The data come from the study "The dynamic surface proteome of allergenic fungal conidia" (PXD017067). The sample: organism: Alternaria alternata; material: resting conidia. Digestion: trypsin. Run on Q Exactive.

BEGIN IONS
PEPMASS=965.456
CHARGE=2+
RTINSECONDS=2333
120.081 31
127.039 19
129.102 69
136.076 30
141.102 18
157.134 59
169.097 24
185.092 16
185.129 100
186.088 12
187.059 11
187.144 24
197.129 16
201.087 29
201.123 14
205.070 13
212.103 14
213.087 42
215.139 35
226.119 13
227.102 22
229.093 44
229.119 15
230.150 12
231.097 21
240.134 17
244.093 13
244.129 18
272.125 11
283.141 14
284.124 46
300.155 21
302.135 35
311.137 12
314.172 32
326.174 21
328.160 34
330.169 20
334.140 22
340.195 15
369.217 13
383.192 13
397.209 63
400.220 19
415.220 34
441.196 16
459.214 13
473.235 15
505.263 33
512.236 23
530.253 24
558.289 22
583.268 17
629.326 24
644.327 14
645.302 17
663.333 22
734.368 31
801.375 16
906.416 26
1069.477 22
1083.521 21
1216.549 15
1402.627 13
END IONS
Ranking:
1. IAETIDAFYGDAGTKDGVS (99%)
Modifications: none; Molecular formula: C84H128N20O32; Theoretical neutral mass: 1928.9004 Da; Backbone bonds with an ion: 10 of 18; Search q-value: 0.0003; Precursor neutral mass: 1928.897 Da
Identified fragments: b2 = 185.129, b4-H2O = 397.209, a2 = 157.134, internal AET-H2O = 284.124, internal AET = 302.135, b4 = 415.220, y5 = 505.263, b3 = 314.172, imm. F = 120.081, y8 = 734.368, imm. Y = 136.076, y10 = 906.416, internal DAF = 334.140, y7 = 663.333, y11 = 1069.477, internal IDA = 300.155, internal TID = 330.169, internal KDGV = 400.220, y3-H2O = 244.129, y12 = 1216.549, internal GDA = 244.093, y14 = 1402.627, internal DGV = 272.125